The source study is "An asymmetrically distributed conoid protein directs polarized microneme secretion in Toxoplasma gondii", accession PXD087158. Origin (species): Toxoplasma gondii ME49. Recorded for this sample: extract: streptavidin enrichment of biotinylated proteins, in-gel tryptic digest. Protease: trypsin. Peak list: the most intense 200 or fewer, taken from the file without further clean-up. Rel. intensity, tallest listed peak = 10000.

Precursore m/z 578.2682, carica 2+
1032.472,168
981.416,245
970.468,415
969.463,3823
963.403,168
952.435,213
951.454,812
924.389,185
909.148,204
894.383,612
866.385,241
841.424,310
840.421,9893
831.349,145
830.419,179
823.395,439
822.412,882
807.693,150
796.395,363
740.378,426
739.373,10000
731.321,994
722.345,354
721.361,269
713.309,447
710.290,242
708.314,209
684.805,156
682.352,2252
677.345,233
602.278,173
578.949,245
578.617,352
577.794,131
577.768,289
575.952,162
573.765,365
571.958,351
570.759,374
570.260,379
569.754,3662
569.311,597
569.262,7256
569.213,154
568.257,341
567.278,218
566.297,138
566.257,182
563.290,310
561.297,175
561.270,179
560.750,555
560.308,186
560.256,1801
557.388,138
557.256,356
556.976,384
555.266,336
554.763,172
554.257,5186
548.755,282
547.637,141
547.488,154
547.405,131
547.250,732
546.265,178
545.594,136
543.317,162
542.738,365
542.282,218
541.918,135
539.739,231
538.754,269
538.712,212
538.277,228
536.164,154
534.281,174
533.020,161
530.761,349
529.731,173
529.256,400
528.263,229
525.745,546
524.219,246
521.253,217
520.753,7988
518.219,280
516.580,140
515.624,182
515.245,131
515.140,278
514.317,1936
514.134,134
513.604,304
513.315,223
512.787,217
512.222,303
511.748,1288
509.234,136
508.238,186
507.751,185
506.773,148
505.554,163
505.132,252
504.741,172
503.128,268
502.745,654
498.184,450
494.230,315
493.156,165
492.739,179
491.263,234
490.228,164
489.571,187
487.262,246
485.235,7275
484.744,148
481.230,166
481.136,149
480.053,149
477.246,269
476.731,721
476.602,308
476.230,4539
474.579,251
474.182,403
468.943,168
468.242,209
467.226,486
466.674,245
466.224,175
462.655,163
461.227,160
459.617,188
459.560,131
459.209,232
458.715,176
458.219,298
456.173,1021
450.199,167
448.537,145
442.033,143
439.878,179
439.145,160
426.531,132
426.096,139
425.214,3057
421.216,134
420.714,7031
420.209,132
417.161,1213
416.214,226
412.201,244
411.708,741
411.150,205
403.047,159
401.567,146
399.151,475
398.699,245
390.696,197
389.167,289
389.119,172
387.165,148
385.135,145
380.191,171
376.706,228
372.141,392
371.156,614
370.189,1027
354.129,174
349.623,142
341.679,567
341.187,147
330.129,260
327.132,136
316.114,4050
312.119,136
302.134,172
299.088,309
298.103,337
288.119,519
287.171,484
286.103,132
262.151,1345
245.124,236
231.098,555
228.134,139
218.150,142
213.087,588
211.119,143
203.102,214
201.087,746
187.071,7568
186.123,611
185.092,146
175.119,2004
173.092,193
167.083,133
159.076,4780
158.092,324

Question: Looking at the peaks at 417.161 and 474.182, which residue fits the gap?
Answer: The step is 57.021; glycine (G) has residue mass 57.021 and matches it.

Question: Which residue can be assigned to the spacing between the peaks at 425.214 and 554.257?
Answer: That is a gap of 129.043, so it matches glutamate (E) (residue mass 129.043).

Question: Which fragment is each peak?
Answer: y1-NH3 = 158.092, a2 = 159.076, int. AE-CO = 173.092, y1 = 175.119, int. GK = 186.123, b2 = 187.071, int. AE = 201.087, int. ET-CO = 203.102, int. ET-H2O = 213.087, int. ET = 231.098, y2-NH3 = 245.124, y2 = 262.151, int. TGK = 287.171, a3 = 288.119, b3-H2O = 298.103, int. AET = 302.134, b3 = 316.114, y5^2+ = 341.679, y6^2+ = 370.189, a4 = 389.167, b4-H2O = 399.151, y7-H2O^2+ = 411.708, y7-NH3^2+ = 412.201, int. ETGK = 416.214, b4 = 417.161, y7^2+ = 420.714, y7^2+ isotope = 421.216, y3 = 425.214, b5-H2O = 456.173, b5 = 474.182, y8-H2O^2+ = 476.230, y8-H2O^2+ isotope = 476.731, y8^2+ = 485.235, int. KEYS = 508.238, y9-H2O^2+ = 511.748, y9^2+ = 520.753, y9^2+ isotope = 521.253, y4 = 554.257, precursor-H2O^2+ = 569.262, precursor-NH3^2+ = 569.754, precursor-NH3^2+ isotope = 570.260, precursor-NH3^2+ 2nd isotope = 570.759, b6 = 602.278, y5 = 682.352, b7-H2O = 713.309, y6-H2O = 721.361, y6-NH3 = 722.345, b7 = 731.321, y6 = 739.373, y6 isotope = 740.378, y7-H2O = 822.412, y7-NH3 = 823.395, y7 = 840.421, y7 isotope = 841.424, a8 = 866.385, b8 = 894.383, y8-H2O = 951.454, y8-NH3 = 952.435, b9-H2O = 963.403, y8 = 969.463, y8 isotope = 970.468, b9 = 981.416

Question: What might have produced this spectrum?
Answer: DAETGKEYSR - 99%